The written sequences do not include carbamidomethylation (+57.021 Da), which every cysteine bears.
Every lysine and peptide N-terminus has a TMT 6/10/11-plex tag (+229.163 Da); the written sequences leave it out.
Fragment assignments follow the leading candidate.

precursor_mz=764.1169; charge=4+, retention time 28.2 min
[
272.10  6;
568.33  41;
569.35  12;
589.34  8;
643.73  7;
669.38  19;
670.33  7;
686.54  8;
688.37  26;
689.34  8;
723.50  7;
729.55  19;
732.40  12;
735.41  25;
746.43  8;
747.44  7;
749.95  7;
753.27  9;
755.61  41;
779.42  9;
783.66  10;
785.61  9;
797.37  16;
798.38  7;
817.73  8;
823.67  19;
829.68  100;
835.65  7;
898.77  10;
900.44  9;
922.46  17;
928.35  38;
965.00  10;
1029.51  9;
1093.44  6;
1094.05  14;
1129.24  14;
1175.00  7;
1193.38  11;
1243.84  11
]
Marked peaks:
272.10: y2 +PR
568.33: y5 +PQA
669.38: y6 +T
797.37: y7 +Q
589.34: b4
688.37: b5 +V
1093.44: b16 2+
1129.24: b17 2+ +A
1193.38: b18 2+ +Q
1243.84: b19 2+ +T
779.42: y7-H2O
569.35: y5 iso1
689.34: b5 iso1
798.38: y7 iso1
Interpretation: SASNVPSGKS[Phospho]TDEEEEAQTPQAPR (confidence 0.45); SASNVPS[Phospho]GKSTDEEEEAQTPQAPR (confidence 0.25); SASNVPSGKST[Phospho]DEEEEAQTPQAPR (confidence 0.15); another sequence or form (confidence 0.15)
Positional isomers that this scan does not fully resolve.
Taxon: Homo sapiens; Precursor neutral mass: 3052.438 Da

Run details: The biological material was derived from Homo sapiens. The sample: run type: fraction series; strain: Jurkat; material: cells; health: T-cell acute lymphoblastic leukemia cell line; time: 4 hours; tmt channels: vehicle (DMSO) x3, ALV1 1 µM, ALV2 1 µM; fraction: 2. Protease: trypsin. The spectra come from Orbitrap Fusion Lumos, and fragmentation was by CID. Fragment tolerance: 0.5 m/z.